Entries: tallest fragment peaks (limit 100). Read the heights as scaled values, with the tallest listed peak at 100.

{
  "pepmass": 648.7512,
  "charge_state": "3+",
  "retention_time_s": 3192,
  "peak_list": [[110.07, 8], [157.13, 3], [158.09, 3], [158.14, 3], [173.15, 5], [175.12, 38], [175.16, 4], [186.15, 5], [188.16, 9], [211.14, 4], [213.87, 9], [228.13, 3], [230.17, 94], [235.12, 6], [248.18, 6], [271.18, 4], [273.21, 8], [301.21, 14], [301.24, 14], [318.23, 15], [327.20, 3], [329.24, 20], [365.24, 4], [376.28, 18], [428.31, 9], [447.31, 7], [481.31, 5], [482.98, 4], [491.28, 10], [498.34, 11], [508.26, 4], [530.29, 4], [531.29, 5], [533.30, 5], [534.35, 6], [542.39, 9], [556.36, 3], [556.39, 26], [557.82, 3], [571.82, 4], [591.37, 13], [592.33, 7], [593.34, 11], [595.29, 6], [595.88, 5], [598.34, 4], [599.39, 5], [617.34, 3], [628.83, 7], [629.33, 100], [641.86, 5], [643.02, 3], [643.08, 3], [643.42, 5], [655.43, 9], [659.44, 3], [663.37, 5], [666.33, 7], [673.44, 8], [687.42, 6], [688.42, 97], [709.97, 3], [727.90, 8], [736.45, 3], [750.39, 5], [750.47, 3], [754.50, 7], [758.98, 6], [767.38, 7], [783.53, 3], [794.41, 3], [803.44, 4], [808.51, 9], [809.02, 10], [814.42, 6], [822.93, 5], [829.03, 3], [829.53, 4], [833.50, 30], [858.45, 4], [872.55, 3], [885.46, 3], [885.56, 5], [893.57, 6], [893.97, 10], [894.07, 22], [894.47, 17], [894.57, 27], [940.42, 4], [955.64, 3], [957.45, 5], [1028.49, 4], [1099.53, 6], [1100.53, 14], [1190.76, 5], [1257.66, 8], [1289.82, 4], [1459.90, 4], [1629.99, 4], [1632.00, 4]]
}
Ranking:
- [+229.1629]-VVQVVK[+229.1629]PHTPLIR (99%)
Modified residues: a TMT 6/10/11-plex tag on the N-terminus and a TMT 6/10/11-plex tag on K6 | Molecular formula: C85[13C]8H160N22[15N]2O20 | Monoisotopic mass: 1943.2450 Da | Error: -6.8 ppm | Share of listed intensity explained: 35% | Source protein: Mitochondrial 28S ribosomal protein S360-like protein (K9K2V8) | Residues: 8-20 | Species: Equus caballus
What each peak is:
230.17: tag ion
175.12: y1
833.50: y7
556.39: b6^2
329.24: b1
301.24: a1
498.34: y4
809.02: y12^2+i
655.43: b4
808.51: y12^2
428.31: b2
673.44: b8^2
110.07: imm(H)
754.50: b5
758.98: y11^2
481.31: y4-NH3
599.39: y5
595.88: y8^2
643.42: p-NH3^3+i
1190.76: y8
829.53: b11^2+i
1289.82: y9
271.18: y2-NH3
736.45: y6
158.09: y1-NH3
643.08: p-NH3^3
750.47: y11-NH3^2
327.20: VQV internal
829.03: b11^2

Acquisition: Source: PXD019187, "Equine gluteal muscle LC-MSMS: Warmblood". Derived from Equus caballus. Cleaved with trypsin. MS/MS acquired on Q Exactive HF.